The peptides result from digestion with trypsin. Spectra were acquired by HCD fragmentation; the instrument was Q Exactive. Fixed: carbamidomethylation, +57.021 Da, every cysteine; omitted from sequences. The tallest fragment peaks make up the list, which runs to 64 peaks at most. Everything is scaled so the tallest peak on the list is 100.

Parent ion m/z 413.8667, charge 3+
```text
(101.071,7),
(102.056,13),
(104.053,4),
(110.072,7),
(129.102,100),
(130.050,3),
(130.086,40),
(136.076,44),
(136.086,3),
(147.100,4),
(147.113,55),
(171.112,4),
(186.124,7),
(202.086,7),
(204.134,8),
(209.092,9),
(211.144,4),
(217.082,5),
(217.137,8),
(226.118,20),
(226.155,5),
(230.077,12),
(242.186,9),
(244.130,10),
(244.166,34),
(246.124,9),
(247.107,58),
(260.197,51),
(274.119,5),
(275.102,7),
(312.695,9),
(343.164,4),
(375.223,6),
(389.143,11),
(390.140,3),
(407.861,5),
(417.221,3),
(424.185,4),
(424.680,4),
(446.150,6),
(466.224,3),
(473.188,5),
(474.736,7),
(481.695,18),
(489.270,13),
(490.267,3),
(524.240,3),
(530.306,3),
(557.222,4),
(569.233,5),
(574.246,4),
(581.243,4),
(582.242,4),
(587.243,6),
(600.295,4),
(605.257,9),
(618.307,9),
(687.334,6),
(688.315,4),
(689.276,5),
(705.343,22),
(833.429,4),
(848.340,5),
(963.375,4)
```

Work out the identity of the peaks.
y1 147.113
y2 260.197
y3 375.223
y4 489.270
y5 618.307
y6 705.343
y7 833.429
y7²⁺ 417.221
y8²⁺ 474.736
y1-H2O 129.102
y1-NH3 130.086
y2-H2O 242.186
y5-H2O 600.295
y6-H2O 687.334
y6-NH3 688.315
y8-NH3²⁺ 466.224
b2-H2O 274.119
b2-NH3 275.102
b3-H2O 389.143
b5-NH3 605.257
b7-NH3 848.340
b7-H2O²⁺ 424.185
b7-NH3²⁺ 424.680
b8-NH3 963.375
b8-H2O²⁺ 481.695
a1 101.071
p-H2O³⁺ 407.861
internal SE 217.082
internal ND 230.077
internal DK 244.130
internal NDL 343.164
internal SEND 446.150
E immonium 102.056
Y immonium 136.076

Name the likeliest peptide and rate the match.
QYDKSENDLK
Confidence in the match: secure
Not ruled out: -

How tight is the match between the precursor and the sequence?
With a calculated m/z of 413.8666, the error comes to +0.3 ppm.

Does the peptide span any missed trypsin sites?
1 left uncut: after K4.

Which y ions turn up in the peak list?
y1, y2, y3, y4, y5, y6, y7 and y8.

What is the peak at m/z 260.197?
What appears at m/z 260.197 is y2, namely the last 2 residues (LK), charge 1+.